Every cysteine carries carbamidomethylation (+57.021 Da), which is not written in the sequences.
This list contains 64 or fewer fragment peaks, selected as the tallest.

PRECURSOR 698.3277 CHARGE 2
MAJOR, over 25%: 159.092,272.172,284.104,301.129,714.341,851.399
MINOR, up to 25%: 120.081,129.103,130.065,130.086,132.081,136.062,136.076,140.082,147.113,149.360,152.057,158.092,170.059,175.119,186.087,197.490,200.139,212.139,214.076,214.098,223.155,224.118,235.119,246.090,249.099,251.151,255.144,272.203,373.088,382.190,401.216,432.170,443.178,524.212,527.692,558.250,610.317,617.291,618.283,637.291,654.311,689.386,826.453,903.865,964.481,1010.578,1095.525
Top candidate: WNMLHPSEEPR
Est. probability: 0.99
Elemental formula: C61H90N18O18S; Cleavages seen: 8 of 10; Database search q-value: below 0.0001; Neutral mass: 1394.641 Da
Ion assignments: 175.119 y1, 272.172 y2, 401.216 y3, 617.291 y5, 714.341 y6, 851.399 y7, 964.481 y8, 1095.525 y9, 301.129 b2, 432.170 b3, 158.092 y1-NH3, 255.144 y2-NH3, 284.104 b2-NH3, 223.155 int. LH-CO, 235.119 int. HP, 246.090 int. NM, 251.151 int. LH, 382.190 int. MLH, 443.178 int. PSEE, 159.092 immonium W

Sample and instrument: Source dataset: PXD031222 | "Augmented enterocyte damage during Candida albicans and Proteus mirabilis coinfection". Species in the dataset: Candida albicans and Proteus mirabilis HI4320. Sample details: strain: HI4320; medium: KBM cell culture medium; treatment: none (unconditioned medium); time: 5 h. For digestion, trypsin was used. The instrument used was Q Exactive HF.